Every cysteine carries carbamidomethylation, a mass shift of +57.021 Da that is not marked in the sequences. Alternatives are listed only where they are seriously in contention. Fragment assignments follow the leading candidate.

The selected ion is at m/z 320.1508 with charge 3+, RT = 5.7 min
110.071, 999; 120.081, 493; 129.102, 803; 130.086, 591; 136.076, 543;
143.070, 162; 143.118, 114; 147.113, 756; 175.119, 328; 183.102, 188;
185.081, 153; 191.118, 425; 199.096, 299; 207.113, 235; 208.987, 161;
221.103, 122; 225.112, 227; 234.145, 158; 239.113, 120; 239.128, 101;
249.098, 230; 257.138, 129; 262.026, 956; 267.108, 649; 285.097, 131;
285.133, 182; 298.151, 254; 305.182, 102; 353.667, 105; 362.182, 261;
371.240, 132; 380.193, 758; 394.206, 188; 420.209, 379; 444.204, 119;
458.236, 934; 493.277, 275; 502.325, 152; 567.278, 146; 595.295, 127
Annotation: 175.12 -> y1; 458.24 -> y4; 595.30 -> y5; 298.15 -> y5++; 444.20 -> y7++; 353.67 -> y6-H2O++; 207.11 -> a2; 110.07 -> H immonium; 136.08 -> Y immonium
Possible sequences:
* AYEHPADR (99%)
Calculated monoisotopic mass: 957.4304 Da
Mass error: +0.1 ppm
Bond coverage: 4 of 7
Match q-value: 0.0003
Neutral mass: 957.431 Da
Stretches of unproven order: Y2-E3, P5-D7

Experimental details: Protein digestion was performed with trypsin. Run on Orbitrap Exploris 480, fragmented with HCD.